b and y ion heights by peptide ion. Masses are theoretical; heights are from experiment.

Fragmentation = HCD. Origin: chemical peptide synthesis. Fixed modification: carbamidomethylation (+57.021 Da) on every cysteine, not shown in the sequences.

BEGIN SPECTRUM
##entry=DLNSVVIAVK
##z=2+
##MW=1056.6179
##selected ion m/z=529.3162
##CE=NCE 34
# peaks
{147.1128, 100} (y1)
{229.1183, 64} (b2)
{246.1812, 18} (y2)
{317.2183, 36} (y3)
{430.3024, 42} (y4)
{529.2617, 48} (b5)
{529.3708, 41} (y5)
{628.4392, 22} (y6)
{715.4713, 39} (y7)
{829.5142, 57} (y8)
END SPECTRUM

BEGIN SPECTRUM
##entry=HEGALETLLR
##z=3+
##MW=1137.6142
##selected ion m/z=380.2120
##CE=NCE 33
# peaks
{134.0580, 25} (b2^2)
{175.1190, 100} (y1)
{267.1088, 52} (b2)
{288.2030, 71} (y2)
{324.1302, 30} (b3)
{395.1674, 89} (b4)
{401.2871, 56} (y3)
{502.3347, 48} (y4)
{508.2514, 31} (b5)
{637.2940, 13} (b6)
END SPECTRUM

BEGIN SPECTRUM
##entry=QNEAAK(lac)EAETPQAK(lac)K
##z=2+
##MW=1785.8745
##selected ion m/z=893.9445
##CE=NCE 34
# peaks
{147.1128, 47} (y1)
{243.1088, 40} (b2)
{347.2289, 26} (y2)
{372.1514, 24} (b3)
{418.2660, 25} (y3)
{443.1885, 11} (b4)
{537.2773, 22} (y9^2)
{637.3353, 19} (y10^2)
{643.3774, 100} (y5)
{744.4250, 27} (y6)
{843.3843, 22} (b7)
{873.4677, 17} (y7)
{944.5048, 34} (y8)
{1073.5474, 27} (y9)
{1415.7377, 13} (y12)
END SPECTRUM

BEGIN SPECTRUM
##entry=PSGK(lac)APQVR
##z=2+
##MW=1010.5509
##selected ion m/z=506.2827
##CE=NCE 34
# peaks
{175.1190, 10} (y1)
{185.0921, 14} (b2)
{242.1135, 4} (b3)
{250.1530, 1} (y4^2)
{274.1874, 3} (y2)
{385.7296, 1} (y6^2)
{402.2459, 2} (y3)
{414.2403, 5} (y7^2)
{442.2296, 11} (b4)
{457.7563, 1} (y8^2)
{499.2987, 49} (y4)
{513.2667, 7} (b5)
{570.3358, 42} (y5)
{738.3781, 1} (b7)
{770.4519, 10} (y6)
{827.4734, 61} (y7)
{837.4465, 1} (b8)
{914.5054, 100} (y8)
END SPECTRUM

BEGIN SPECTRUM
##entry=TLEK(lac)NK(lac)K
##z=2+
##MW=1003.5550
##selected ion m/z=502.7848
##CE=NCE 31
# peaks
{147.1128, 10} (y1)
{215.1390, 47} (b2)
{272.6525, 1} (b4^2)
{331.1976, 2} (y4^2)
{344.1816, 4} (b3)
{347.2289, 13} (y2)
{395.7189, 6} (y5^2)
{452.2609, 14} (y6^2)
{461.2718, 24} (y3)
{544.2977, 2} (b4)
{658.3406, 1} (b5)
{661.3879, 36} (y4)
{790.4305, 100} (y5)
{858.4567, 1} (b6)
{903.5146, 9} (y6)
END SPECTRUM

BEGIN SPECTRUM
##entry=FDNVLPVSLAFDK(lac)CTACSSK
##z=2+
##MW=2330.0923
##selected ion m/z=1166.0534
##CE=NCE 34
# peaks
{147.1128, 9} (y1)
{234.1448, 8} (y2)
{263.1026, 41} (b2)
{377.1456, 100} (b3)
{476.2140, 24} (b4)
{589.2980, 8} (b5)
END SPECTRUM

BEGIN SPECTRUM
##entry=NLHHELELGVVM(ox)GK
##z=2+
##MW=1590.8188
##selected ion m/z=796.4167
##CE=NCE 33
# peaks
{147.1128, 22} (y1)
{204.1343, 54} (y2)
{228.1343, 7} (b2)
{351.1697, 98} (y3)
{365.1932, 100} (b3)
{437.2143, 5} (b7^2)
{450.2381, 49} (y4)
{493.7563, 13} (b8^2)
{502.2521, 40} (b4)
{522.2671, 65} (b9^2)
{549.3065, 7} (y5)
{571.8013, 27} (b10^2)
{606.3279, 27} (y6)
{614.3237, 26} (y11^2)
{631.2947, 50} (b5)
{682.8532, 54} (y12^2)
{719.4120, 22} (y7)
{744.3787, 33} (b6)
{848.4546, 17} (y8)
{873.4213, 45} (b7)
{961.5387, 26} (y9)
{986.5054, 30} (b8)
{1043.5269, 74} (b9)
{1090.5813, 26} (y10)
{1142.5953, 53} (b10)
{1227.6401, 48} (y11)
{1241.6637, 32} (b11)
{1364.6991, 8} (y12)
END SPECTRUM